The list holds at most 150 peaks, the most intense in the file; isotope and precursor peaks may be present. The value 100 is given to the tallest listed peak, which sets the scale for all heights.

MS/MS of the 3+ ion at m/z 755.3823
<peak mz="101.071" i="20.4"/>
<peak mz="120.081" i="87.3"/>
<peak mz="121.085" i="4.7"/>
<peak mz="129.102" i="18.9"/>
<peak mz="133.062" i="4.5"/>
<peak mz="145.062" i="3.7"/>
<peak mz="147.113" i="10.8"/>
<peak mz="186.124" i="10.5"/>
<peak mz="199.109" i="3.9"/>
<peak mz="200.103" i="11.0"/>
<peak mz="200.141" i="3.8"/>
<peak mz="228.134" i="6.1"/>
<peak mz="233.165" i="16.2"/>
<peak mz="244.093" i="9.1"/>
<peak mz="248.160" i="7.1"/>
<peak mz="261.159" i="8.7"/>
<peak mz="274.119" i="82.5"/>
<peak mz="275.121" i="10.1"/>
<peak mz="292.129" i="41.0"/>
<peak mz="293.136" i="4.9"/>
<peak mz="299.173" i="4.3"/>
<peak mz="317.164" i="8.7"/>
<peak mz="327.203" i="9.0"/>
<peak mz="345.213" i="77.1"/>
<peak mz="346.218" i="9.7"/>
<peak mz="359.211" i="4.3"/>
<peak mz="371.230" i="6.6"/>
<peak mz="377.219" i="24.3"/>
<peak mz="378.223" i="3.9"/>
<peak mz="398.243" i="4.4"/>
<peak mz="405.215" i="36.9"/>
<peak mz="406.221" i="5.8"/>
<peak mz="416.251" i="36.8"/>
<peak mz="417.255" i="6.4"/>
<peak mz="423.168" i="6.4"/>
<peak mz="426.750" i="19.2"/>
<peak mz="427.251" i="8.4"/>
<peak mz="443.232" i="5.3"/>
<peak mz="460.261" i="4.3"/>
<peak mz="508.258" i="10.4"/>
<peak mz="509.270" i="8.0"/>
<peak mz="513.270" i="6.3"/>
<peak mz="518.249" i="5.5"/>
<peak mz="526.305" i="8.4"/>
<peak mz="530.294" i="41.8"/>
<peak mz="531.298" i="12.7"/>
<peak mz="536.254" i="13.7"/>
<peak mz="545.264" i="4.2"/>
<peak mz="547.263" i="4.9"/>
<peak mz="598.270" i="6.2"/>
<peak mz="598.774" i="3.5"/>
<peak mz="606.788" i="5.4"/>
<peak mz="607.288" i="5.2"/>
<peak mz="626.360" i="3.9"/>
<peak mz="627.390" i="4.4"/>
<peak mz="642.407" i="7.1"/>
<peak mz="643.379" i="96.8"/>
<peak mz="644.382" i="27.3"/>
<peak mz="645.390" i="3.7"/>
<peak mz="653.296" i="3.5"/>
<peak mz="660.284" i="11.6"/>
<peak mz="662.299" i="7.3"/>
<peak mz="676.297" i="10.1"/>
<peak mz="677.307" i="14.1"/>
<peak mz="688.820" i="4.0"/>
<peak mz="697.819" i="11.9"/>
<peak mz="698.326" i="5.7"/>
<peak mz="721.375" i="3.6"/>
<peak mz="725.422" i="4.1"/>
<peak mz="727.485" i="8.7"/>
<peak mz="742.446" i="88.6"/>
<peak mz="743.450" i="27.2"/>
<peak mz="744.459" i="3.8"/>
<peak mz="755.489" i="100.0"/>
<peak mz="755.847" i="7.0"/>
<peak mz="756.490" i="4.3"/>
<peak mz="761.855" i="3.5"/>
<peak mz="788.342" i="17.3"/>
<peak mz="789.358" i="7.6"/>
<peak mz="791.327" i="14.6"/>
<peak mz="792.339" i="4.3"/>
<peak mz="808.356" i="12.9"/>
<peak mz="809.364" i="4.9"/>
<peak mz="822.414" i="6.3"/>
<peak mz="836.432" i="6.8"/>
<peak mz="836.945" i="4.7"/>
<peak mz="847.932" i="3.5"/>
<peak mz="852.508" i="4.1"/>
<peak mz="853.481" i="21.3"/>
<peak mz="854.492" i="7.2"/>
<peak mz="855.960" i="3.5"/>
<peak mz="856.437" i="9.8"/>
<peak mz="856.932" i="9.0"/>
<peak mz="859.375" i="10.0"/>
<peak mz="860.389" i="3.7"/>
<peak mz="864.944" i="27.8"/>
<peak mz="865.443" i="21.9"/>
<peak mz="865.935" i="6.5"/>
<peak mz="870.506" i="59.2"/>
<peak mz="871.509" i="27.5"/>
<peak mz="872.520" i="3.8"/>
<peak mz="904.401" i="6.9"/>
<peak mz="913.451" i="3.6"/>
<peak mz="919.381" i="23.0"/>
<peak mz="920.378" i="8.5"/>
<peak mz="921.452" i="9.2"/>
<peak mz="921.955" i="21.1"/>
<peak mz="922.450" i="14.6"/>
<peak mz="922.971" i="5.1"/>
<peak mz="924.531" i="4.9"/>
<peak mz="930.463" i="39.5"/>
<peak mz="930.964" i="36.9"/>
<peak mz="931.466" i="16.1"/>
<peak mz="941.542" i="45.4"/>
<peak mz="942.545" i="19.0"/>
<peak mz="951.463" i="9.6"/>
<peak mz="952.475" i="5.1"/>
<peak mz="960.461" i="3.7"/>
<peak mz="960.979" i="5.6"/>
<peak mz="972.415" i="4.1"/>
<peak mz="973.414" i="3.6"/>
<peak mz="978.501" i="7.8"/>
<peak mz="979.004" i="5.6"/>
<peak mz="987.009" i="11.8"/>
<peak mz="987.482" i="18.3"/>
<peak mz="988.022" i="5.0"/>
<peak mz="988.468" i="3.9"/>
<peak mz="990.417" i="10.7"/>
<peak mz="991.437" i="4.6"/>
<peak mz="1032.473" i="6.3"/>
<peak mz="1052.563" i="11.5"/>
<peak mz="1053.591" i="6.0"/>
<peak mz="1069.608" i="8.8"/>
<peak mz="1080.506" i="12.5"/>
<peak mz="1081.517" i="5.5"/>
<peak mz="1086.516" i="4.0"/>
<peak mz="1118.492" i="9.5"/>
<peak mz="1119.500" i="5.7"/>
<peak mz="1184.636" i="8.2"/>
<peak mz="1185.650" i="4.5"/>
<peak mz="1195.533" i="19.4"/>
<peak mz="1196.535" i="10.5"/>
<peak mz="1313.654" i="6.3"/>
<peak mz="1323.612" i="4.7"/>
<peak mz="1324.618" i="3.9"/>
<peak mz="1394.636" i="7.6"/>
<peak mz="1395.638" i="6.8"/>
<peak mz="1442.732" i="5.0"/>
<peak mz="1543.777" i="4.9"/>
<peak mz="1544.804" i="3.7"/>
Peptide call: GSFIMGKTEEDQAQVLNAPTK [near certain, 99%]
Elemental formula: C97H158N26O34S
Calculated mass: 2263.1154 Da
Error: +4.2 ppm
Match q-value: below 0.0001
Annotation: immonium Q = 101.071; immonium F = 120.081; immonium F 13C = 121.085; y1-H2O = 129.102; b2 = 145.062; y1 = 147.113; internal GK = 186.124; internal PT = 199.109; internal QA = 200.103; internal QV-CO = 200.141; internal QV = 228.134; internal FI-CO = 233.165; internal DQ = 244.093; y2 = 248.160; internal FI = 261.159; b3-H2O = 274.119; b3-H2O 13C = 275.121; b3 = 292.129; b3 13C = 293.136; internal AQV = 299.173; internal MGK = 317.164; y3-H2O = 327.203; y3 = 345.213; y3 13C = 346.218; a4 = 377.219; a4 13C = 378.223; y4-H2O = 398.243; b4 = 405.215; b4 13C = 406.221; y4 = 416.251; y4 13C = 417.255; y8-H2O^2+ = 426.750; y8-H2O^2+ 13C = 427.251; a5 = 508.258; y5-NH3 = 513.270; b5-H2O = 518.249; y10-H2O^2+ = 526.305; y5 = 530.294; y5 13C = 531.298; b5 = 536.254; b11^2+ = 598.270; b11^2+ 13C = 598.774; y6 = 643.379; y6 13C = 644.382; y6 13C2 = 645.390; b12-H2O^2+ = 653.296; b12^2+ = 662.299; b13-H2O^2+ = 688.820; b13^2+ = 697.819; b13^2+ 13C = 698.326; b7 = 721.375; y7-NH3 = 725.422; y7 = 742.446; y7 13C = 743.450; y7 13C2 = 744.459; b14^2+ = 761.855; b8 = 822.414; y15^2+ = 836.432; y8-NH3 = 853.481; y16-NH3^2+ = 856.437; y16-NH3^2+ 13C = 856.932; y16^2+ = 864.944; y16^2+ 13C = 865.443; y8 = 870.506; y8 13C = 871.509; y17-H2O^2+ = 921.452; y17-NH3^2+ = 921.955; y17-NH3^2+ 13C = 922.450; y17^2+ = 930.463; y17^2+ 13C = 930.964; y17^2+ 13C2 = 931.466; y9 = 941.542; y9 13C = 942.545; b9 = 951.463; b18^2+ = 960.461; y18-NH3^2+ = 978.501; y18-NH3^2+ 13C = 979.004; y18^2+ = 987.009; y10 = 1069.608; b10 = 1080.506; b10 13C = 1081.517; y11 = 1184.636; y11 13C = 1185.650; b11 = 1195.533; b11 13C = 1196.535; b13 = 1394.636; b13 13C = 1395.638; y14 = 1543.777

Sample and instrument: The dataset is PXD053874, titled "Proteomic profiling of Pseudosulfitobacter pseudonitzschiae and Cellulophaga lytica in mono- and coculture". Species in the dataset: Cellulophaga lytica and Pseudosulfitobacter pseudonitzschiae. The protein sample was treated with trypsin for digestion. Instrument used: Orbitrap Exploris 480. Fragmentation used: HCD.